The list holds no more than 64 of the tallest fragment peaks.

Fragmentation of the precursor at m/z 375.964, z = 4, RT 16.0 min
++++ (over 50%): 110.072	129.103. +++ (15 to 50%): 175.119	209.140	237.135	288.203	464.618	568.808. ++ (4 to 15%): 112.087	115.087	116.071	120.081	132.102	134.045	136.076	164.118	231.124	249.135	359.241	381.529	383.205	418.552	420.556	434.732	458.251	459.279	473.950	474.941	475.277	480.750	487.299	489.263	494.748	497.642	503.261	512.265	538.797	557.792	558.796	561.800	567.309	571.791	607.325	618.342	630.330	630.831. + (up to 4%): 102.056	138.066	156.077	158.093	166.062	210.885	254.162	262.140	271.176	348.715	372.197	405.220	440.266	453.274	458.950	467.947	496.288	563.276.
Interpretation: KHVHRDGFRHVL (prob. 0.99)
Molecular formula: C67H105N25O15 | Theoretical neutral mass: 1499.8222 Da | Matched intensity: 33% | Measured neutral mass: 1499.827 Da
What each peak is:
110.072	immonium H
568.808	y9++
618.342	y10++
458.251	y11+++
132.102	y1
489.263	b8++
249.135	b2-NH3
112.087	immonium R-NH3
558.796	b9-NH3++
567.309	b9++
120.081	immonium F

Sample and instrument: This one is from Macrostomum lignano. Experimental condition: strain: DV1; material: tail tissue; extract: deglycosylated. The proteins were cleaved with Lys-N. Acquisition details: instrument Q Exactive, fragmentation HCD.